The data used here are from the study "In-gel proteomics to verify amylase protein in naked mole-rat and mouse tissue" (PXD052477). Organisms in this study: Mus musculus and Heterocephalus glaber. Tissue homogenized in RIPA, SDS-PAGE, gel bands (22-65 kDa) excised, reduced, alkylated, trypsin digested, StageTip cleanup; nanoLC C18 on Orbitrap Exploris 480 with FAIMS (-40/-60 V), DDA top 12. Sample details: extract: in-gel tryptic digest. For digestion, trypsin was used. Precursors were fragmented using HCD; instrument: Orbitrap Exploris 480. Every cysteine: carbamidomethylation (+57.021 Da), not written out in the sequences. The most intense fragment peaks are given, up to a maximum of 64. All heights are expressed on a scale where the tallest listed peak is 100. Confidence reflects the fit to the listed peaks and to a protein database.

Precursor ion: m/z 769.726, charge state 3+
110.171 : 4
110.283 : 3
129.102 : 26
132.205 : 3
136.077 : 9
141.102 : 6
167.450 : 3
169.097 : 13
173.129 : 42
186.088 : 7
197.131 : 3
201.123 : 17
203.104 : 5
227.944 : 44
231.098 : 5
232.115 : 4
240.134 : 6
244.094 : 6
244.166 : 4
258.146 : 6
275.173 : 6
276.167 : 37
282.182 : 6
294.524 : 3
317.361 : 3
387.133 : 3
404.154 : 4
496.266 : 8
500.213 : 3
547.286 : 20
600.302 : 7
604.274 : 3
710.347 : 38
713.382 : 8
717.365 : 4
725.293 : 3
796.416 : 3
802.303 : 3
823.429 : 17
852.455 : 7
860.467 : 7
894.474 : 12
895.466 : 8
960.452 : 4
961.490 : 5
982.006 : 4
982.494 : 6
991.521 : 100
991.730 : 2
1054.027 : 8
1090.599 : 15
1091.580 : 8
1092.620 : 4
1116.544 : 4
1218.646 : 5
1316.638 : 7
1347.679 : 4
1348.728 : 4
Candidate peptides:
1) SLGQW[+31.9898]LNEEKVPAIYGVDTR [90%]
Formula: C102H159N27O34 | Calculated mass: 2306.1543 Da | Matched intensity: 67% | Precursor neutral mass: 2306.156 Da | Stretches of unproven order: S1-L2, N7-E8, E9-K10, G16-D18, T19-R20
Ions assigned:
m/z 136.08: immonium Y
m/z 141.10: PA-CO internal
m/z 169.10: PA internal
m/z 173.13: a(2)
m/z 186.09: GQ internal
m/z 197.13: VP internal
m/z 201.12: b(2)
m/z 240.13: b(3)-H2O
m/z 244.09: NE internal
m/z 258.15: b(3)
m/z 276.17: y(2)
m/z 282.18: PAI internal
m/z 496.27: y(9)++
m/z 547.29: y(5)
m/z 604.27: b(5)
m/z 710.35: y(6)
m/z 717.37: b(6)
m/z 823.43: y(7)
m/z 852.46: y(15)++
m/z 894.47: y(8)
m/z 960.45: b(8)
m/z 961.49: y(16)++
m/z 991.52: y(9)
m/z 1054.03: y(18)++
m/z 1090.60: y(10)
m/z 1316.64: b(11)